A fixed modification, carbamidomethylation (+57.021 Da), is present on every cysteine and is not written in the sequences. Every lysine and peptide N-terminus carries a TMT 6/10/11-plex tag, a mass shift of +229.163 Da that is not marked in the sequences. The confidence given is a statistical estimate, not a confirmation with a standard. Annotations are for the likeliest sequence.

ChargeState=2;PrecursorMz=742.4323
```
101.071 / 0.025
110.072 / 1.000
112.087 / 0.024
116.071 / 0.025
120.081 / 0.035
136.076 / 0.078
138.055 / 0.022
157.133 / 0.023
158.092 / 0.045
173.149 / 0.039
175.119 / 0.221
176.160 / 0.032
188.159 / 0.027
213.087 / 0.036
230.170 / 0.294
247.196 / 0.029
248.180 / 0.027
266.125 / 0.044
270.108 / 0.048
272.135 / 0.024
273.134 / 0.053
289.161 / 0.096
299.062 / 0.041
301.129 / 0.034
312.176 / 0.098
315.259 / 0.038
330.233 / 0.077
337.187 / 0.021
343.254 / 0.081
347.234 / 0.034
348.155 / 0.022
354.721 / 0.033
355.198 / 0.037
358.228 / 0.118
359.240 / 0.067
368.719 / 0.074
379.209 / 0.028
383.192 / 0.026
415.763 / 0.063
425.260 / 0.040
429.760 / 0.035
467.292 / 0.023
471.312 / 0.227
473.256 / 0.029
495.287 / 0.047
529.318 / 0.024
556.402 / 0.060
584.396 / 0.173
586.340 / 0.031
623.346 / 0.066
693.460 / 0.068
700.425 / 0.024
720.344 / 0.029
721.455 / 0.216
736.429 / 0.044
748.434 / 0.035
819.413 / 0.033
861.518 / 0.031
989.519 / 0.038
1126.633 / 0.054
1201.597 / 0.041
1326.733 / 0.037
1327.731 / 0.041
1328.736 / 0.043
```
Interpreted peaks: 175.119 = y1 +R | 359.240 = y3 +AI | 748.434 = y6 +IFE | 861.518 = y7 +I | 1126.633 = y9 +HQ | 358.228 = b1 +Q | 495.287 = b2 +H | 623.346 = b3 +Q | 736.429 = b4 +I | 425.260 = b5++ +I | 158.092 = y1-NH3 | 330.233 = a1 | 467.292 = a2 | 266.125 = internal HQ | 348.155 = internal FEA | 379.209 = internal HQI | 101.071 = imm. Q | 110.072 = imm. H | 112.087 = imm. R-NH3 | 120.081 = imm. F | 230.170 = whole tag
First choice: QHQIIFEAIR
Assignment confidence: 99%
Not ruled out: none found
Molecular formula: C65[13C]4H111N18[15N]O17 | Theoretical neutral mass: 1482.8510 Da | Explained intensity: 51% | Bonds covered: 7 of 9 | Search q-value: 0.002 | Protein's organism: Homo sapiens | Order not shown by the fragments: F6-E7, A8-I9

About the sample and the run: The material is from Homo sapiens. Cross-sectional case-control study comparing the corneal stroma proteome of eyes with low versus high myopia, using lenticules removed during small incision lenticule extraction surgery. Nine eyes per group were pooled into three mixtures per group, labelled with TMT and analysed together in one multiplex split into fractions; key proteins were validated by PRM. The sample: run type: fraction series; material: corneal stroma tissue (surgical lenticule); clinical group: myopia; tmt channels: low myopia (3 pools) and high myopia (3 pools); fraction: fraction 11. enzyme=trypsin. Instrument: Q Exactive; fragmentation: HCD.